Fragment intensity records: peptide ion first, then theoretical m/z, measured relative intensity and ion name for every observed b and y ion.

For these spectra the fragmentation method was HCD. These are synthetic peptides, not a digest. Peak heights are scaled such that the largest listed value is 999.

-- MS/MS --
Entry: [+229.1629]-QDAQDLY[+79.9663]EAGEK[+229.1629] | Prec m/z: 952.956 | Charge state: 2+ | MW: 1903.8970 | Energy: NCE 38
peak_mz	Relative intensity	label
358.229	360	b1
376.276	859	y1
473.256	999	b2
505.318	190	y2
544.293	220	b3
562.340	340	y3
633.377	400	y4
672.351	330	b4
762.419	160	y5
787.378	769	b5
900.462	250	b6
1005.449	130	y6
1118.533	210	y7
1143.492	160	b7
1233.560	100	y8
1343.572	80	b9
1432.656	140	y10
1529.636	100	b11
1547.683	100	y11

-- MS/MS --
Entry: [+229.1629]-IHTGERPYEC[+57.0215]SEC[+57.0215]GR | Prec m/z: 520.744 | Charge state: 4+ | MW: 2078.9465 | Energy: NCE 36
peak_mz	Relative intensity	label
175.119	450	y1
232.140	230	y2
240.660	470	b2(2+)
291.184	130	b3(2+)
340.864	30	b7(3+)
343.254	879	b1
384.642	40	y6(2+)
392.171	839	y3
395.219	50	b8(3+)
438.233	200	b9(3+)
462.267	120	b6(2+)
480.313	509	b2
521.214	330	y4
592.325	250	b8(2+)
608.246	779	y5
656.846	619	b9(2+)
721.793	170	y11(2+)
736.861	110	b10(2+)
750.304	999	y12(2+)
768.276	430	y6
780.377	100	b11(2+)
800.828	679	y13(2+)
844.899	80	b12(2+)
897.319	80	y7
1157.435	220	y9

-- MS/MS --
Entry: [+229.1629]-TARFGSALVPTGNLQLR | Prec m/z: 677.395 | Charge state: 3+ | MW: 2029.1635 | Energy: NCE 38
peak_mz	Relative intensity	label
175.119	340	y1
279.682	80	b3(2+)
288.203	60	y2
331.218	50	b1
381.727	10	b5(2+)
401.233	10	y7(2+)
402.255	50	b2
416.262	50	y3
425.243	110	b6(2+)
449.759	50	y8(2+)
460.761	360	b7(2+)
517.303	440	b8(2+)
529.346	50	y4
558.356	30	b3
566.837	300	b9(2+)
615.364	20	b10(2+)
643.389	40	y5
663.380	20	y13(2+)
665.888	30	b11(2+)
694.398	70	b12(2+)
700.410	230	y6
751.420	120	b13(2+)
801.458	360	y7
807.962	20	b14(2+)
849.478	90	b6
850.484	60	y16(2+)
898.510	999	y8
920.515	210	b7
928.533	30	b16(2+)
997.579	120	y9
1033.599	210	b8
1110.663	50	y10
1132.668	120	b9
1181.700	30	y11
1268.732	10	y12
1325.754	30	y13
1472.822	30	y14
1501.832	10	b13

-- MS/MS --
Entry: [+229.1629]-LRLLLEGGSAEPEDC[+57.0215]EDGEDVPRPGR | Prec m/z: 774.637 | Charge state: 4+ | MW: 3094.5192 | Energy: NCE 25
peak_mz	Relative intensity	label
175.119	50	y1
291.677	130	y5(2+)
329.193	100	y3
341.211	999	y6(2+)
398.725	70	y7(2+)
484.329	150	b6(2+)
491.757	639	y9(2+)
549.270	60	y10(2+)
576.581	110	y15(3+)
620.385	40	b10(2+)
684.906	689	b11(2+)
693.807	340	y12(2+)
797.954	180	b13(2+)
855.467	490	b14(2+)
864.368	569	y15(2+)
923.118	140	b23(3+)
964.408	50	y17(2+)
1000.004	90	b16(2+)
1057.517	509	b17(2+)
1064.945	150	y20(2+)
1208.063	719	b20(2+)
1257.597	110	b21(2+)

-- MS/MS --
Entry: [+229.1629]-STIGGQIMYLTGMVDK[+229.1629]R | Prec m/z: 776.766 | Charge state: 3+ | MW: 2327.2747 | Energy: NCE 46
peak_mz	Relative intensity	label
175.119	290	y1
266.692	290	y2(2+)
317.202	190	b1
418.250	380	b2
518.295	10	y7(2+)
531.334	370	b3
532.377	569	y2
588.355	250	b4
645.377	370	b5
773.435	999	b6
778.431	20	y11(2+)
877.513	20	y5
886.520	260	b7
934.534	90	y6
1017.560	110	b8
1035.582	110	y7
1148.666	50	y8
1180.623	20	b9
1293.707	10	b10
1311.729	40	y9
1442.770	30	y10

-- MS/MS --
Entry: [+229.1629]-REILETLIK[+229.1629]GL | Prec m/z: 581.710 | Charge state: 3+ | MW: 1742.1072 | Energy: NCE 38
peak_mz	Relative intensity	label
132.102	30	y1
189.123	80	y2
193.639	30	b1(2+)
258.161	140	b2(2+)
314.703	80	b3(2+)
371.245	100	b4(2+)
435.766	539	b5(2+)
486.290	569	b6(2+)
515.314	20	b2
542.832	649	b7(2+)
546.381	999	y3
599.374	230	b8(2+)
628.398	30	b3
659.465	569	y4
741.482	40	b4
772.549	160	y5
778.003	60	b9(2+)
806.514	30	b10(2+)
870.525	100	b5
873.597	140	y6
971.572	110	b6
1002.640	40	y7
1084.656	120	b7
1115.724	20	y8
1197.740	40	b8
1228.808	10	y9

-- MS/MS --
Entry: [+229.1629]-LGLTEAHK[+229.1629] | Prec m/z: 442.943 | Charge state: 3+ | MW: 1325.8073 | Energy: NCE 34
peak_mz	Relative intensity	label
257.171	999	y2(2+)
292.690	260	y3(2+)
343.254	100	b1
357.211	30	y4(2+)
376.276	929	y1
400.276	210	b2
407.735	30	y5(2+)
492.787	20	y7(2+)
513.335	669	y2
584.372	210	y3
614.407	260	b4
713.414	60	y4
743.450	539	b5
814.487	290	b6

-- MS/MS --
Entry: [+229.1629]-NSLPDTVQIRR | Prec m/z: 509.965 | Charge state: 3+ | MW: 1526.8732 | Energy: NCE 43
peak_mz	Relative intensity	label
175.119	999	y1
222.656	20	y3(2+)
286.685	40	y4(2+)
331.220	370	y2
336.219	70	y5(2+)
344.213	290	b1
386.743	599	y6(2+)
431.245	849	b2
492.783	120	y8(2+)
544.329	509	b3
549.325	10	y9(2+)
572.363	80	y4
592.841	20	y10(2+)
671.431	20	y5
677.388	30	b10(2+)
756.409	240	b5
772.479	40	y6
857.457	50	b6
887.506	10	y7
984.559	50	y8